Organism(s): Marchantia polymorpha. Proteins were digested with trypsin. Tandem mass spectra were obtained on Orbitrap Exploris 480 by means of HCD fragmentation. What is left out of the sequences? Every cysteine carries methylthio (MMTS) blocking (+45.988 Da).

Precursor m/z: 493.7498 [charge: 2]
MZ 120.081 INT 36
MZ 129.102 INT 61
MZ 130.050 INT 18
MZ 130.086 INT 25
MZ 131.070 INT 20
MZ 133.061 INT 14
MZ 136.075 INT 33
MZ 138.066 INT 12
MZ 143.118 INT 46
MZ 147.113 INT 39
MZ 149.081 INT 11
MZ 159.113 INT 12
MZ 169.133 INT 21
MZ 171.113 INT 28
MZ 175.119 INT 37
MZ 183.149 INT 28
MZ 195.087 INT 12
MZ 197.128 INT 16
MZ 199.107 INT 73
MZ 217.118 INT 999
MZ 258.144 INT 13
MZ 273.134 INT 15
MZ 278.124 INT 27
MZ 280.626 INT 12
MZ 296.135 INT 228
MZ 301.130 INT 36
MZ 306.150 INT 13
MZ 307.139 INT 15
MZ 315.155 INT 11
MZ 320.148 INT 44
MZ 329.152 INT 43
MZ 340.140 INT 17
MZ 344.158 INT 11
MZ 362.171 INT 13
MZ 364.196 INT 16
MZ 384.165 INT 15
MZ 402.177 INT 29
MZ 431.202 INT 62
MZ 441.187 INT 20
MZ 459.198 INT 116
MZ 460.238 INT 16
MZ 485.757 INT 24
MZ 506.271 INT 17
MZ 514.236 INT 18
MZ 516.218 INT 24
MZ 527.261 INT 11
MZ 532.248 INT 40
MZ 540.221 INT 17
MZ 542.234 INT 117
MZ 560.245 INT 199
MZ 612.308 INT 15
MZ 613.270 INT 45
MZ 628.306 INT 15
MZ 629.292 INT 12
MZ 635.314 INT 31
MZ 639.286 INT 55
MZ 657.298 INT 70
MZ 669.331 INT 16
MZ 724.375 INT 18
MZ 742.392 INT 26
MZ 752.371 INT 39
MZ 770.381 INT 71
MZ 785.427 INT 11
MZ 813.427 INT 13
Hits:
1) TGHYTPIPT: secure
PTMs: none
Chemical formula: C45H67N11O14
Calculated mass: 985.4869 Da
Share of listed intensity explained: 75%
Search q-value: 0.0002
Order not fixed by the main ion series: T1-H3, P8-T9
Peaks accounted for:
immonium Y	136.075
internal GH	195.087
y2-H2O	199.107
y2	217.118
internal HY-CO	273.134
b3-H2O	278.124
b5^2	280.626
b3	296.135
internal HY	301.130
b6-H2O^2	320.148
b6^2	329.152
internal YTP-H2O	344.158
internal YTP	362.171
internal HYT-H2O	384.165
internal HYT	402.177
a4	431.202
b4-H2O	441.187
b4	459.198
a5	532.248
b5-H2O	542.234
b5	560.245
b6-H2O	639.286
b6	657.298
a7	742.392
b7-H2O	752.371
b7	770.381